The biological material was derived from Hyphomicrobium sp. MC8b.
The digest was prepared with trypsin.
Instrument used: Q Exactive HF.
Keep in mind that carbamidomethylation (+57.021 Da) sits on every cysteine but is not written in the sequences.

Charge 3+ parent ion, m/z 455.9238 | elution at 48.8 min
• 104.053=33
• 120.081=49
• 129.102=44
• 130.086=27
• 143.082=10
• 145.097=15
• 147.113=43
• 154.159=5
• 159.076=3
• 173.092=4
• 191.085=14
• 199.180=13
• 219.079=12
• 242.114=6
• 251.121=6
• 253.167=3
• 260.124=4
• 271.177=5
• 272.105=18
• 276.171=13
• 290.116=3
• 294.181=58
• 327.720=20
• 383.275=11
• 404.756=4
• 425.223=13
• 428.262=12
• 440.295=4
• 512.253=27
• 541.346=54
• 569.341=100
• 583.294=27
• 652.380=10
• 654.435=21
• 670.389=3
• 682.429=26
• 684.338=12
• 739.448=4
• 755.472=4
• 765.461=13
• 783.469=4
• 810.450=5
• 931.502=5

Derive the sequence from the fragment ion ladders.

The neutral mass of the precursor (m/z 455.9238, 3+) is 1364.750 Da.

y ladder from the C-terminus, baseline water + proton = 19.018:
y1 147.113: +128.095 = K
y2 294.181: +147.068 = F
y3 425.223: +131.042 = M
y4 512.253: +87.030 = S
y5 583.294: +71.041 = A
y6 684.338: +101.044 = T
Gap between the last y ion and the whole peptide (MH+): 681.42 = an open gap

b ladder, starting at 1.007 for a proton, read from the N-terminus:
b 383.275: +382.268 = an open gap
b 440.295: +57.020 = G
b 569.341: +129.046 = E
b 682.429: +113.088 = L/I
b 783.469: +101.040 = T

The steps fix <gap 382.268>GELTASMFK, where a mass stands for residues that they leave open. Leu and Ile weigh the same, so both are written L.

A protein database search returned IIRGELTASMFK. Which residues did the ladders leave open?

The gap of 382.268 is IIR, calculated 382.269.
Total: 1364.749 Da calculated, 1364.750 Da from the precursor.

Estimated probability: 99%
Marked peaks: 104.053 [immonium M] | 120.081 [immonium F] | 129.102 [y1-H2O] | 130.086 [y1-NH3] | 145.097 [internal TA-CO] | 147.113 [y1] | 159.076 [internal AS] | 173.092 [internal TA] | 191.085 [internal SM-CO] | 199.180 [a2] | 219.079 [internal SM] | 242.114 [internal TAS-H2O] | 260.124 [internal TAS] | 272.105 [internal ASM-H2O] | 276.171 [b5-H2O++] | 290.116 [internal ASM] | 294.181 [y2] | 383.275 [b3] | 425.223 [y3] | 440.295 [b4] | 512.253 [y4] | 541.346 [a5] | 569.341 [b5] | 583.294 [y5] | 682.429 [b6] | 684.338 [y6] | 765.461 [b7-H2O] | 783.469 [b7]